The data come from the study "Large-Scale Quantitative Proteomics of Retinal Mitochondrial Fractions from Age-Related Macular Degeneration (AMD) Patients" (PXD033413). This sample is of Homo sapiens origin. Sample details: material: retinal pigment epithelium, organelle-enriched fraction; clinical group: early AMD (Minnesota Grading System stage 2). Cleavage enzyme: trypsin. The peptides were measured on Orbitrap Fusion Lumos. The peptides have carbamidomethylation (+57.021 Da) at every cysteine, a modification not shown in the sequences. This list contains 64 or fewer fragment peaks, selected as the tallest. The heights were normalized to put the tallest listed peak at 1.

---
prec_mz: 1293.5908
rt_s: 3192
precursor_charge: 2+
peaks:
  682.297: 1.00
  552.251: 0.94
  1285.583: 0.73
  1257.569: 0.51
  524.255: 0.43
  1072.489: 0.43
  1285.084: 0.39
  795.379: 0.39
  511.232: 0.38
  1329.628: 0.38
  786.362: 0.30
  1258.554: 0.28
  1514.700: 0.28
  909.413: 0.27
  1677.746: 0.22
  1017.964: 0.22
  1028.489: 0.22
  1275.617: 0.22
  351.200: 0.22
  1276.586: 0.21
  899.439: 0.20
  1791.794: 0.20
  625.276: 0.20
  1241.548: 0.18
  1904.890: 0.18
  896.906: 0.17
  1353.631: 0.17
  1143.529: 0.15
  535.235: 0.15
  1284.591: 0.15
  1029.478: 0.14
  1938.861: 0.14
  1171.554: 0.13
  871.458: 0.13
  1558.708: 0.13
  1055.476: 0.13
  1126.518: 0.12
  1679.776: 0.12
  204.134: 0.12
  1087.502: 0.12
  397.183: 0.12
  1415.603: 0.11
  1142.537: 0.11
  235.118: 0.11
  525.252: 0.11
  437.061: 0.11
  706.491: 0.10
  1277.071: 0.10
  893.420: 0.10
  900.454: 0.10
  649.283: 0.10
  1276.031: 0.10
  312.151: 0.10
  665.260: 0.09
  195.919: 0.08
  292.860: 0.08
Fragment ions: 204.134 (y2 +GK); 351.200 (y3 +F); 511.232 (y4 +C); 625.276 (y5 +N); 682.297 (y6 +G); 795.379 (y7 +I); 909.413 (y8 +N); 1072.489 (y9 +Y); 1171.554 (y10 +V); 1329.628 (y12 +GT); 1558.708 (y14 +ND); 1017.964 (y18(2+)); 552.251 (b6); 786.362 (b8 +PH); 899.439 (b9 +I); 1028.489 (b10 +E); 1142.537 (b11 +N); 1257.569 (b12 +D); 1415.603 (b14 +GT); 1514.700 (b15 +V); 1677.746 (b16 +Y); 1791.794 (b17 +N); 1904.890 (b18 +I); 665.260 (y6-NH3); 1055.476 (y9-NH3); 397.183 (b5-H2O); 535.235 (b6-NH3); 649.283 (b13-NH3(2+)); 1029.478 (b20-H2O(2+)); 524.255 (a6); 1284.591 (p-H2O(2+)); 1285.084 (p-NH3(2+)); 235.118 (int. HP); 1285.583 (p-NH3(2+) iso1)
Top candidate: NGATAHPHIENDGTVYNIGNCFGK
Conf.: 0.99
Formula: C110H164N34O37S
Monoisotopic mass: 2585.1717 Da
Intensity explained: 76%
Bonds covered: 15 of 23
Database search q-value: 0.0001
From protein: Retinoid isomerohydrolase (RPE65, Q16518)
Precursor neutral mass: 2585.167 Da
Order not shown by the fragments: N1-H6, P7-H8, G13-T14, G23-K24